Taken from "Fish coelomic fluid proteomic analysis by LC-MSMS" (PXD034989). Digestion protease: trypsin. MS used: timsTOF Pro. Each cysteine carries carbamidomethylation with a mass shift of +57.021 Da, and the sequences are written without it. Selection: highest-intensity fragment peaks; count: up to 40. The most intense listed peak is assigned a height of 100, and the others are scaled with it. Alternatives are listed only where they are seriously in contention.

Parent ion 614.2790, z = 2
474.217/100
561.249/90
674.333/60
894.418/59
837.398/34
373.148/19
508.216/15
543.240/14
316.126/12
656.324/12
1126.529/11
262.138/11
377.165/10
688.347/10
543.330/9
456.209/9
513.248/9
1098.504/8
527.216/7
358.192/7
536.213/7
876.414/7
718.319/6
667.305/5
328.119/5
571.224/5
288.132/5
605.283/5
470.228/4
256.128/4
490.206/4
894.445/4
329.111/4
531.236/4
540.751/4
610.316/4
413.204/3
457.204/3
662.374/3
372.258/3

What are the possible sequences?
EGFGYLSPDDK, 0.99

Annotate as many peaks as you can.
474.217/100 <y(4)>
561.249/90 <y(5)>
674.333/60 <y(6)>
894.418/59 <y(8)>
837.398/34 <y(7)>
373.148/19 <b(4)-H2O>
508.216/15 <?>
543.240/14 <y(5)-H2O>
316.126/12 <b(3)-H2O>
656.324/12 <y(6)-H2O>
1126.529/11 <?>
262.138/11 <y(2)>
377.165/10 <y(3)>
688.347/10 <?>
543.330/9 <?>
456.209/9 <y(4)-H2O>
513.248/9 <?>
1098.504/8 <y(10)>
527.216/7 <?>
358.192/7 <?>
536.213/7 <b(5)-H2O>
876.414/7 <?>
718.319/6 <?>
667.305/5 <b(6)>
328.119/5 <?>
571.224/5 <?>
288.132/5 <?>
605.283/5 <?>
470.228/4 <?>
256.128/4 <?>
490.206/4 <?>
894.445/4 <?>
329.111/4 <?>
531.236/4 <?>
540.751/4 <y(10)-H2O^2>
610.316/4 <?>
413.204/3 <internal LSPD>
457.204/3 <?>
662.374/3 <?>
372.258/3 <?>